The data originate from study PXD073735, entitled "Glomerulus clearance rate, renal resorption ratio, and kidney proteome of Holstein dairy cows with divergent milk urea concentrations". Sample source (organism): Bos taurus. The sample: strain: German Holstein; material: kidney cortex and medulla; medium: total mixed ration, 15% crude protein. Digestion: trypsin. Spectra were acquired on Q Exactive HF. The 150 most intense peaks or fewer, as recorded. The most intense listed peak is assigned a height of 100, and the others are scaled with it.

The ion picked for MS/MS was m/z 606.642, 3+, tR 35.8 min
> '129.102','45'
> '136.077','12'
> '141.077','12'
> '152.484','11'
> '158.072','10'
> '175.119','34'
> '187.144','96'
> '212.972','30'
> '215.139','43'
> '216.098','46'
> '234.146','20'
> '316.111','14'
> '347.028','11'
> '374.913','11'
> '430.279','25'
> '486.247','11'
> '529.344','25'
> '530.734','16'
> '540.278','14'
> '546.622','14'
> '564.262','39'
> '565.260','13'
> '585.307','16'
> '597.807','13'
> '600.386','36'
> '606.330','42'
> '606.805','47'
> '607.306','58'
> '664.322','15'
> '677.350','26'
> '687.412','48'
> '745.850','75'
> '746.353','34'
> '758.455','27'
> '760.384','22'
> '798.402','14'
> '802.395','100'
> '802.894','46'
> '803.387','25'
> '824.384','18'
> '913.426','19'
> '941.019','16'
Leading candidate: SQIKEDPDM[+15.9949]ASAVAAIR
Match probability: 0.99
Close rivals: n/a
Calculated mass: 1816.8989 Da
Intensity explained: 24%
Protein: Translation initiation factor eIF2B subunit alpha (EIF2B1, Q0IIF2)
Location: 12-28
Protein's organism: Bos taurus
Measured neutral mass: 1816.904 Da
Order taken from the database: S1-Q2, I3-P7, A14-I16
Explained peaks:
175.119 → y1+
430.279 → y4+
529.344 → y5+
600.386 → y6+
687.412 → y7+
758.455 → y8+
216.098 → b2+
798.402 → b7+
913.426 → b8+
530.734 → b9++
585.307 → precursor-CH4SO+++